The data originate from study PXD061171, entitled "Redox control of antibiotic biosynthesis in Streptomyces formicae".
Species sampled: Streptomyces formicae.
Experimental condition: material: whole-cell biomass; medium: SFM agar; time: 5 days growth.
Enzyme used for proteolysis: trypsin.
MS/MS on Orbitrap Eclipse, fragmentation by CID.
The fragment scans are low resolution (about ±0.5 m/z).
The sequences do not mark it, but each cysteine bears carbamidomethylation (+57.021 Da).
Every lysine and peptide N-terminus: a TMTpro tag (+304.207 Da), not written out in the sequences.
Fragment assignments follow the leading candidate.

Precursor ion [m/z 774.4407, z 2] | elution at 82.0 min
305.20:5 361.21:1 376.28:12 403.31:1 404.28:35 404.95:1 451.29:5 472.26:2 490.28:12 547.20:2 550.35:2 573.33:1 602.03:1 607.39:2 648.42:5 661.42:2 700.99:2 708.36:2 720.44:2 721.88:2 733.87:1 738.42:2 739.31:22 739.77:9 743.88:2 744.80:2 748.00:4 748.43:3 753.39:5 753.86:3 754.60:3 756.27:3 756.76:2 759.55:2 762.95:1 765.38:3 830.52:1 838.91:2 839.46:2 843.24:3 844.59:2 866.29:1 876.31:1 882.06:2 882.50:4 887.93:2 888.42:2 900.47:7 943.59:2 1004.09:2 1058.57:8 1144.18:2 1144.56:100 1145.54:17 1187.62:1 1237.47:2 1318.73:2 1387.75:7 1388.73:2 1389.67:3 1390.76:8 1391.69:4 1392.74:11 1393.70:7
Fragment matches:
mz,ion
361.21,y3
376.28,a1
404.28,b1
490.28,y4
648.42,b3
765.38,precursor-H2O^2+
882.50,y8-H2O
900.47,y8
943.59,b6
1058.57,b7
1144.56,y10
1145.54,y10 isotope
1187.62,b8
Leading candidate: VPFPVVDEVSR
Confidence in the match: firm, 99%
Alternatives: none close
Mods: only the fixed ones | Elemental formula: C65[13C]7H115N15[15N]2O20 | Error: -0.7 ppm | Explained intensity: 56% | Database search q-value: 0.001 | From protein: Condensation protein (KY5_2493, A0A291Q708) | Location: 18-28 | Taxon: Streptomyces formicae | Neutral mass: 1546.867 Da | Order not shown by the fragments: P2-F3, P4-V6, V9-R11